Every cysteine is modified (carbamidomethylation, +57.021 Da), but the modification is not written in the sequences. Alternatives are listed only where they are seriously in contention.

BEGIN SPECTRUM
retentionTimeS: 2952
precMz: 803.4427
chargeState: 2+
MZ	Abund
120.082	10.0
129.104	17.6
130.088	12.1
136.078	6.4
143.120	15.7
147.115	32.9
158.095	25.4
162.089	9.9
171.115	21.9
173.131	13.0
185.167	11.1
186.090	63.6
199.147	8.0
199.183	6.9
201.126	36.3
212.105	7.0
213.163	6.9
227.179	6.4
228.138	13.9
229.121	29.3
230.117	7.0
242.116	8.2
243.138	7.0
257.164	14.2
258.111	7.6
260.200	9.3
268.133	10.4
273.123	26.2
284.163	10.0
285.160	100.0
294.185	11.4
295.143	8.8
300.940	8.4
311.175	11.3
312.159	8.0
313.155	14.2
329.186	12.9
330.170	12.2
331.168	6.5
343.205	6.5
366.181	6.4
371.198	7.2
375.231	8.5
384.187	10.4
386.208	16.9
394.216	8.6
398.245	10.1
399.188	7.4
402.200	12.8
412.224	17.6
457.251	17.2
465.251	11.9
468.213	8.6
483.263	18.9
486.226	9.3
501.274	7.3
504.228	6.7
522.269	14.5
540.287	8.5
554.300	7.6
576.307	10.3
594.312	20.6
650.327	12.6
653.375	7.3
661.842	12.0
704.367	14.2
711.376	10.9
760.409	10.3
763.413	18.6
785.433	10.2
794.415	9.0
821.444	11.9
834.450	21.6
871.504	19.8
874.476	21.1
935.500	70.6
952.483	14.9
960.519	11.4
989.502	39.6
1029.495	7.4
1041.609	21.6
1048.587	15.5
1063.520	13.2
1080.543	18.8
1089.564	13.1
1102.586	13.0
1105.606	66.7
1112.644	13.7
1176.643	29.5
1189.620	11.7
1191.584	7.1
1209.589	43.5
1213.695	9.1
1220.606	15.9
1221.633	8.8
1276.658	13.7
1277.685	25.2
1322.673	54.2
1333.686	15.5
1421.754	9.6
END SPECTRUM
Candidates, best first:
  VAGTTAGITALQM[+15.9949]DIK	0.99
Modifications: oxidation on M13
Elemental formula: C68H120N18O24S
Precursor mass error: +16.5 ppm
Explained intensity: 35%
Backbone bonds with an ion: 14 of 15
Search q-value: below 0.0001
Source protein: Polyribonucleotide nucleotidyltransferase (pnp, A0A7Z8CYB3)
Residues whose order the peaks leave open: V1-A2
Peaks accounted for:
129.10 → y1-H2O
130.09 → y1-NH3
143.12 → a2
147.12 → y1
171.12 → b2
212.11 → int(AGT-H2O)
228.14 → b3
230.12 → int(AGT)
260.20 → y2
311.18 → b4-H2O
329.19 → b4
331.17 → int(AGTT)
343.21 → int(TAGI)
375.23 → y3
412.22 → b5-H2O
483.26 → b6-H2O
501.27 → b6
522.27 → y4
540.29 → b7-H2O
650.33 → y5
653.38 → b8-H2O
763.41 → y6
834.45 → y7
871.50 → y8-CH4SO
935.50 → y8
1041.61 → y10-CH4SO
1048.59 → y9
1105.61 → y10
1112.64 → y11-CH4SO
1176.64 → y11
1213.70 → y12-CH4SO
1277.69 → y12
Probable second peptide in the scan: NAVIEQMNLHYFK, 2+, precursor 803.92. Ions: b2 186.09, b3 285.16, y2 294.19, b4 398.25, y3 457.25, y4 594.31, y6 821.44, y7 952.48, y8 1080.54, y9 1209.59, y10 1322.67, y11 1421.75

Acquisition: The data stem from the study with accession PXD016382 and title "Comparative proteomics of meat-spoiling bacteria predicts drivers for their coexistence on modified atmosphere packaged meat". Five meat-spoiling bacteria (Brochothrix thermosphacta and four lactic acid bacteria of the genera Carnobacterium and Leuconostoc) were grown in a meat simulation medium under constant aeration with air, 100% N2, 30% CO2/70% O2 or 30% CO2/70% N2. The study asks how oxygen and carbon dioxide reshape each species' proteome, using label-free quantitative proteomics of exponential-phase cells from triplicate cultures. The sample: material: bacterial cells; medium: meat simulation medium; time: exponential growth phase. The digesting enzyme was trypsin. These are HCD spectra acquired on Q Exactive HF-X.